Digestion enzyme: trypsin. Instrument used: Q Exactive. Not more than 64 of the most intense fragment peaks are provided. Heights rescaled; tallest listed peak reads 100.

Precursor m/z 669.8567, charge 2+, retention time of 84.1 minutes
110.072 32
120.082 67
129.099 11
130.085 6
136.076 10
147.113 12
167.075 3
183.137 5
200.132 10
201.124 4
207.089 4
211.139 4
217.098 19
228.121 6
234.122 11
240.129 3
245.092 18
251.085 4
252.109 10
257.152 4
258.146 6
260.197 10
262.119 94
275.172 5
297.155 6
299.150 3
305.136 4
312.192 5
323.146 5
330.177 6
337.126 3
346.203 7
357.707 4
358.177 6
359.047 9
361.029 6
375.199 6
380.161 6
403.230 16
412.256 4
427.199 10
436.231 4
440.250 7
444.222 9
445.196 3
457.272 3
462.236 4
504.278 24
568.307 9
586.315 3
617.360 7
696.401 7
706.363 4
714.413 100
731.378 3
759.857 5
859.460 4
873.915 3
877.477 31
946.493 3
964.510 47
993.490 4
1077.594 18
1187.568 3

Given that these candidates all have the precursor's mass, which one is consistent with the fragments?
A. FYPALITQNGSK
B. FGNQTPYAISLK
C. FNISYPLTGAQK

FNISYPLTGAQK, choice C.

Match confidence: very high, 99%
Fragment ions: 120.082 = immonium F, 130.085 = y1-17, 136.076 = immonium Y, 147.113 = y1, 201.124 = internal IS, 234.122 = a2, 245.092 = b2-17, 258.146 = y2-17, 262.119 = b2, 275.172 = y2, 312.192 = internal PLT, 357.707 = y7(2+), 358.177 = b3-17, 375.199 = b3, 403.230 = y4, 440.250 = internal PLTGA, 444.222 = b4-18, 462.236 = b4, 504.278 = y5, 568.307 = internal PLTGAQ, 617.360 = y6, 696.401 = y7-18, 714.413 = y7, 859.460 = y8-18, 877.477 = y8, 946.493 = y9-18, 964.510 = y9, 1077.594 = y10
Probable second peptide in the scan: HNAIVGNIGHFDNEIDIK/3 at m/z 669.34, with 252.109 = b2, 260.197 = y2, 323.146 = b3, 436.231 = b4, 706.363 = b7, 993.490 = y8, 1187.568 = y10